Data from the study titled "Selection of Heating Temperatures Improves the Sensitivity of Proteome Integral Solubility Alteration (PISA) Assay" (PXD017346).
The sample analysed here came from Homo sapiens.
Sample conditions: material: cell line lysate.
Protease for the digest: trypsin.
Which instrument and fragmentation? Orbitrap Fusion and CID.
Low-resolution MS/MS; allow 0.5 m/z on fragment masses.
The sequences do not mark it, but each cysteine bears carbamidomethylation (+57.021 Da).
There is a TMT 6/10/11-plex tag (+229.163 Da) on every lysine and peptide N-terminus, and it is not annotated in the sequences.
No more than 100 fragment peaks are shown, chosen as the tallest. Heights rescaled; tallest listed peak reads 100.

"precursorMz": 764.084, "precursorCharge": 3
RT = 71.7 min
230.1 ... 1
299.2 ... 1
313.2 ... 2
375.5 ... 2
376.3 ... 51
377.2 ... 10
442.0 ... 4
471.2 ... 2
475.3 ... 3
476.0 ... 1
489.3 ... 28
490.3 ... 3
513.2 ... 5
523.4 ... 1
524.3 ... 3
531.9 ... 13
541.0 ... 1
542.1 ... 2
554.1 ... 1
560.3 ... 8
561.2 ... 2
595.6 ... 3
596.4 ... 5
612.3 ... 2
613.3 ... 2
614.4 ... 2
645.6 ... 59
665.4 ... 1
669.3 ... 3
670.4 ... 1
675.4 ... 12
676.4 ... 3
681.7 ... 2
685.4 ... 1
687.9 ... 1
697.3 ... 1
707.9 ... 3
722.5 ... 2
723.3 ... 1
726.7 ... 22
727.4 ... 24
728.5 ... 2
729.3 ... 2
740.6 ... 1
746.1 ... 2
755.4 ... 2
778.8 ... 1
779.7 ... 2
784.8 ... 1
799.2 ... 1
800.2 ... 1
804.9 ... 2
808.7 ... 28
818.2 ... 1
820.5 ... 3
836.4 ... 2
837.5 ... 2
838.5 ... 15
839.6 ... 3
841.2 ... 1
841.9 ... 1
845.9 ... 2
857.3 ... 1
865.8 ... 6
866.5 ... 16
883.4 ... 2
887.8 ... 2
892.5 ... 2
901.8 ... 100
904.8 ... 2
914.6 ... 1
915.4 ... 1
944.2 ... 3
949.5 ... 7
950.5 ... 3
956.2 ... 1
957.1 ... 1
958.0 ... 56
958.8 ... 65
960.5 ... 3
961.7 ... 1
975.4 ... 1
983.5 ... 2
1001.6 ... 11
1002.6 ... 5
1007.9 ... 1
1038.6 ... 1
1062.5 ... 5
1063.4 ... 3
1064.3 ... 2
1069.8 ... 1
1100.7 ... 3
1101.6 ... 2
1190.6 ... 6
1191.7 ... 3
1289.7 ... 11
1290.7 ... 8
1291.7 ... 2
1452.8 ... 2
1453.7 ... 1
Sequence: TNFDELLQVYYDAIK
Match confidence: 99%
Other contenders: none close
Formula: C101[13C]8H166N20[15N]2O31; Calculated monoisotopic mass: 2289.2298 Da; From protein: Fanconi anemia group J protein (BRIP1, Q9BX63); Location: 733-747; Neutral mass: 2289.230 Da
Matched peaks:
y1: 376.3
y1 13C: 377.2
y2: 489.3
y2 13C: 490.3
b7²⁺: 531.9
y3: 560.3
y3 13C: 561.2
b9²⁺: 645.6
y4: 675.4
y4 13C: 676.4
b10²⁺: 726.7
b11²⁺: 808.7
y5-H2O: 820.5
b5: 836.4
y5: 838.5
y5 13C: 839.6
b13-H2O²⁺: 892.5
b13²⁺: 901.8
b6: 949.5
b6 13C: 950.5
b14²⁺: 958.0
y6: 1001.6
y6 13C: 1002.6
b7: 1062.5
b7 13C: 1063.4
y7: 1100.7
y7 13C: 1101.6
b8: 1190.6
b8 13C: 1191.7
b9: 1289.7
b9 13C: 1290.7